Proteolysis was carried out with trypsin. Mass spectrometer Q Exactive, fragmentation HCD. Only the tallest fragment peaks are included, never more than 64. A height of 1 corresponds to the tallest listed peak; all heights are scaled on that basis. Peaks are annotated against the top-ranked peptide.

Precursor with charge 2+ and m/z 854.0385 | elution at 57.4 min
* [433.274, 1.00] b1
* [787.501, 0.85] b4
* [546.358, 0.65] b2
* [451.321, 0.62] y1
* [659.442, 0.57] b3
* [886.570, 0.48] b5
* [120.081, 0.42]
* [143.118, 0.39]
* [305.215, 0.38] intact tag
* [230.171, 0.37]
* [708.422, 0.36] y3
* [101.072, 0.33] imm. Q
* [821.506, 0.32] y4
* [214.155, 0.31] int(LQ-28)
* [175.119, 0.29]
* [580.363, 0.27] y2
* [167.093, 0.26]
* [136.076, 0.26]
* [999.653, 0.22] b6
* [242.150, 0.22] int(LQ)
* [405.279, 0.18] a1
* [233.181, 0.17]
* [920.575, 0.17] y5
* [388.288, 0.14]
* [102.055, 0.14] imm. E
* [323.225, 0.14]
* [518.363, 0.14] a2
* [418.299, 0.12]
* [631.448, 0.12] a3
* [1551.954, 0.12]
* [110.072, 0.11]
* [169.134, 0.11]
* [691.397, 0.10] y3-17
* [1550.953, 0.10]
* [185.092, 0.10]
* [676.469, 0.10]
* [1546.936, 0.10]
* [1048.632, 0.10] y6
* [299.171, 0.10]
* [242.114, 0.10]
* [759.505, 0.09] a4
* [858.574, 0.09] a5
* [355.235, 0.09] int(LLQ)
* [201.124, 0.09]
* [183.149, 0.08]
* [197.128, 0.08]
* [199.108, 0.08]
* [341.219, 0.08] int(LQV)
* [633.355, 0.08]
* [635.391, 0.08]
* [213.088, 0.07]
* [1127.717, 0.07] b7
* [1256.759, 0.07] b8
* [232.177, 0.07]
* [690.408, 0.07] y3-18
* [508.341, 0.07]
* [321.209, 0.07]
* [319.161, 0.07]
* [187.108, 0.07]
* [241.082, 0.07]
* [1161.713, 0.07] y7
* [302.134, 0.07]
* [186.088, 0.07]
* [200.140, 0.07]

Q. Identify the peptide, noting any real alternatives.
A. [TMTpro]-QLLQVIQEK[TMTpro]
P(correct): 99%